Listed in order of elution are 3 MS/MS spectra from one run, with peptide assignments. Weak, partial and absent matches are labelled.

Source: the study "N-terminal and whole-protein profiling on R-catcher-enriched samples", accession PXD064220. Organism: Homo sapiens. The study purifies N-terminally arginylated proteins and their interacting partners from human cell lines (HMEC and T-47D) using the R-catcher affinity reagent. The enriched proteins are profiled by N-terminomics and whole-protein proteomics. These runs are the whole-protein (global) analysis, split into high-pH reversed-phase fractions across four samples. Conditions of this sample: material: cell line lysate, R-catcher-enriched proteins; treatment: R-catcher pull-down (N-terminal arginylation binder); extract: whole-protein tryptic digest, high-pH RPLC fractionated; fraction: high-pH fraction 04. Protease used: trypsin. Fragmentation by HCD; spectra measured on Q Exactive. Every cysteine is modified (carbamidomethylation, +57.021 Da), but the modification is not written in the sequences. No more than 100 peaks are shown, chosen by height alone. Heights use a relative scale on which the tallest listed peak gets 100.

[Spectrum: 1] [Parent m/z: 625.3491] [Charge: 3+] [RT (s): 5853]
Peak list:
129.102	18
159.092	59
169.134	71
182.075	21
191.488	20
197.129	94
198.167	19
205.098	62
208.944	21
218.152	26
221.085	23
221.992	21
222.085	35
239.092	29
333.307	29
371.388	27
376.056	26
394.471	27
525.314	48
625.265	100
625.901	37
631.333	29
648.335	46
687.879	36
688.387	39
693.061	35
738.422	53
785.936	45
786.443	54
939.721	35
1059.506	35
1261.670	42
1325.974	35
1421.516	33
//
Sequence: FGVPVIAD(-h2o)GGIQNVGHIAK
How sure: long shot
Other possibilities: -
Peak annotations: 218.152 is y2, 525.314 is y5, 738.422 is y7, 1261.670 is y13, 631.333 is y13^2, 687.879 is y14^2, 785.936 is y16^2, 205.098 is b2, 129.102 is y1-H2O, 688.387 is y14^2 13C, 786.443 is y16^2 13C

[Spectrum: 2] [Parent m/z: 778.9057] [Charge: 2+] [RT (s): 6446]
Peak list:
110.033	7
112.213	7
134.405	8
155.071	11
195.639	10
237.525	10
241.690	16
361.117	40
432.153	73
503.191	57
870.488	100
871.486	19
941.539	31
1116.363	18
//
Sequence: (fo)-SMGGAAIAPPTSLVEK
How sure: toss-up
Other possibilities: -
Peak annotations: 870.488 is y8, 941.539 is y9, 361.117 is b4, 432.153 is b5, 503.191 is b6, 871.486 is y8 13C

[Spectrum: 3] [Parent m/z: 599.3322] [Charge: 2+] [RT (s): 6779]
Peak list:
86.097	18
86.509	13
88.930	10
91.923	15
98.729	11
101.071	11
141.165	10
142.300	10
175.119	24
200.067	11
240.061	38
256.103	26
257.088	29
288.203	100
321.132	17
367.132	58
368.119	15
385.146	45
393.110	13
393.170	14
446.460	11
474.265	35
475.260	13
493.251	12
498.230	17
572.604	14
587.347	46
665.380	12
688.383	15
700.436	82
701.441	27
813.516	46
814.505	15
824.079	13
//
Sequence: (fo)-NGGQILIADLR
How sure: likely
Other possibilities: -
Peak annotations: 175.119 is y1, 288.203 is y2, 474.265 is y4, 587.347 is y5, 700.436 is y6, 813.516 is y7, 200.067 is b2, 257.088 is b3, 385.146 is b4, 498.230 is b5, 240.061 is b3-NH3, 367.132 is b4-H2O, 368.119 is b4-NH3, 86.097 is L/I immonium, 101.071 is Q immonium, 701.441 is y6 13C